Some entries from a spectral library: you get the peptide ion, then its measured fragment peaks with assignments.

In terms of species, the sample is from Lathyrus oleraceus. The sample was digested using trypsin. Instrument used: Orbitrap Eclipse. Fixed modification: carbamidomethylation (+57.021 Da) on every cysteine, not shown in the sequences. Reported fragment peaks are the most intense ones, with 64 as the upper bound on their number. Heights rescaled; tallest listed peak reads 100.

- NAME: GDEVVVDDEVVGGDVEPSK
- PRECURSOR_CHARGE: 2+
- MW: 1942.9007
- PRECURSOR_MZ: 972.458
MZ	rel_int	assignment
127.050	7
129.102	4	y1-H2O
145.060	4	a2
147.112	5	y1
171.149	6	internal VV-CO
173.055	21	b2
181.521	4
199.143	6	internal VV
201.123	5	internal EV-CO
229.118	13	internal EV
234.145	10	y2
245.077	5	internal DE
272.123	7	internal GDV
302.098	57	b3
310.175	4	internal EVV-H2O
313.187	6	y3-H2O
328.188	4	internal EVV
331.197	84	y3
344.145	10	internal DEV
355.161	10
356.145	7
373.172	20	a4
383.156	14	b4-H2O
401.167	79	b4
442.229	15	y4-H2O
443.220	4
454.229	4
455.214	15
459.172	13	internal VDDE
460.240	14	y4
472.240	19	a5
482.226	11	b5-H2O
500.235	50	b5
554.283	5
557.256	10
558.241	17
559.309	20	y5
571.310	5	a6
599.303	12	b6
615.264	4
656.322	5	y6-H2O
657.309	15	y6-NH3
674.332	6	y6
714.328	4	b7
731.356	16	y7
756.376	4
788.378	81	y8
859.333	9
886.382	7
887.446	63	y9
940.388	8	b9-H2O
958.396	18	b9
985.451	5
986.513	28	y10
1015.422	8
1039.449	5	b10-H2O
1057.467	8	b10
1114.488	6
1115.553	22	y11
1230.581	25	y12
1266.667	4
1345.609	87	y13
1444.676	100	y14
1543.744	36	y15
//
Assignment confidence: 0.99

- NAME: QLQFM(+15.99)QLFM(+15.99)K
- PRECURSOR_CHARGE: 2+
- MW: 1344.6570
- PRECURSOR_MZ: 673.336
MZ	rel_int	assignment
101.071	19	a1
120.081	37	imm F
129.065	13
129.102	40	y1-H2O
130.086	21	y1-NH3
136.075	37
147.113	38	y1
159.091	17
196.145	24
197.128	73
214.086	17
214.155	67	a2
224.140	30	b2-H2O
225.124	22	b2-NH3
230.150	18	y2-CH4SO
242.150	31	b2
294.149	44	y2
295.112	14	internal FM(+15.99)
298.140	11
352.199	19	b3-H2O
353.183	80	b3-NH3
370.209	17	b3
377.220	26	y3-CH4SO
406.144	13
423.171	19	internal QFM(+15.99)
423.225	16
441.218	62	y3
463.187	12
490.302	13	y4-CH4SO
494.262	16
500.252	26	b4-NH3
511.761	17
534.208	11
536.259	14
543.761	19
554.303	26	y4
581.295	46
600.333	43
618.362	12	y5-CH4SO
632.333	100
646.306	12	b5-H2O
647.290	27	b5-NH3
664.333	74	prec-H2O²⁺
682.359	30	y5
694.378	37
701.396	12
702.373	12
747.342	21
765.405	73
774.361	15	b6-H2O
829.397	37	y6
846.407	15
848.466	22
852.448	46
887.444	20	b7-H2O
888.433	12	b7-NH3
912.467	66	y7-CH4SO
939.479	32
976.477	57
1023.501	28
1034.516	18	b8-H2O
1040.527	52	y8-CH4SO
1087.497	11	y8-NH3
1104.521	24	y8
//
Assignment confidence: 0.99

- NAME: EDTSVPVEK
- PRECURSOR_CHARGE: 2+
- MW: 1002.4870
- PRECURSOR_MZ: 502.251
MZ	rel_int	assignment
84.044	7	imm E-H2O
84.080	6	imm K-NH3
86.096	4
102.055	5	a1
129.102	9	y1-H2O
130.086	6	y1-NH3
131.081	2
136.075	17
143.081	2
147.113	12	y1
153.066	2
159.113	2
161.092	3	internal TS-CO
169.133	8	internal VP-CO
171.076	3	internal TS-H2O
173.128	10
175.119	3
181.061	7
182.081	3
189.087	2	internal TS
197.128	7	internal VP
199.071	9
201.123	3
207.113	5
217.082	6	a2
227.066	10	b2-H2O
239.103	3
240.134	4
245.077	6	b2
258.145	12	y2-H2O
276.155	18	y2
282.109	3
326.171	13	internal PVE
328.114	7	b3-H2O
353.109	3
361.737	3
362.239	7
369.141	10
375.225	5	y3
376.236	3
379.125	23
387.152	2
397.136	17
397.758	6
411.755	3
415.147	5	b4-H2O
450.198	5
454.266	4	y4-H2O
468.210	4
472.277	100	y4
484.277	36
496.205	4
571.345	17	y5
658.377	16	y6
673.390	2
674.392	4
705.375	3
751.470	2
759.425	13	y7
769.373	4
776.414	3
803.430	4
840.407	3
874.452	3	y8
//
Assignment confidence: 0.99

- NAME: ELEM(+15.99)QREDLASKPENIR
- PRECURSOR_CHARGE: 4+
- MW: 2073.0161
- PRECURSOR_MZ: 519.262
MZ	rel_int	assignment
129.066	5
129.102	35
136.075	3
157.133	5
173.129	4
174.087	9
175.119	9	y1
187.144	6
197.129	34
202.082	7
215.139	16	a2
216.135	14	internal SK
225.124	7	b2-H2O
297.156	4
314.675	20	y5²⁺
315.170	7
354.166	5	b3-H2O
378.722	5	y6²⁺
402.246	5	y3
422.239	5	y7²⁺
444.221	7
457.756	13	y8²⁺
464.263	3
469.729	3
476.591	9	y12³⁺
498.762	4
499.011	4
510.254	6
513.604	9
514.297	10	y9²⁺
529.241	4
531.289	7	y4
547.291	5
551.292	4
568.290	12	y14³⁺
571.811	4	y10²⁺
583.969	6
589.971	13
599.306	4
599.629	4
605.300	7
605.633	10
608.315	24
611.305	22	y15³⁺
617.324	5
621.266	4
628.341	100	y5
636.332	4	y11²⁺
652.337	4
723.340	51
756.434	5	y6
766.375	4
776.421	5
778.421	6
787.303	4
836.423	26
843.468	11	y7
853.367	9
914.505	4	y8
933.441	9
938.452	6
947.424	3
989.431	3
1029.432	4	b8-H2O
//
Assignment confidence: 0.99

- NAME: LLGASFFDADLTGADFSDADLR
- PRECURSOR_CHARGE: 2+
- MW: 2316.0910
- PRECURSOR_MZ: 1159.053
MZ	rel_int	assignment
120.080	42	imm F
122.879	9
136.075	18
159.112	10
175.118	38	y1
181.497	46
183.148	24
211.142	14
227.104	14
227.177	12	b2
262.660	12
272.171	87
284.195	22	b3
288.202	100	y2
314.133	16
339.202	21
442.275	29
454.263	14
474.266	43	y4
619.369	15
816.435	31
823.392	47	y7
851.401	14
888.413	21
933.480	26
1044.553	13
1066.482	25	y10
1071.603	13
1141.560	17
1167.526	37	y11
1229.654	15
1280.598	33	y12
1395.652	24	y13
1499.841	15
1581.686	17	y15
//
Assignment confidence: 0.99

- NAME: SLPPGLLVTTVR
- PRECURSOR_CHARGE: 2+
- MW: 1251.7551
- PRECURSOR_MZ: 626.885
MZ	rel_int	assignment
120.081	1
155.081	1	internal PG
173.128	6	a2
175.119	2	y1
201.123	2	b2
207.113	1
268.166	2	internal PGL
365.219	2	internal LPPG
381.250	1	internal PGLL
476.284	3	y4
478.301	16	y9²⁺
526.828	100	y10²⁺
575.353	5	y5
688.437	6	y6
781.494	4
801.519	2	y7
858.536	6	y8
955.593	19	y9
1052.646	6	y10
//
Assignment confidence: 0.99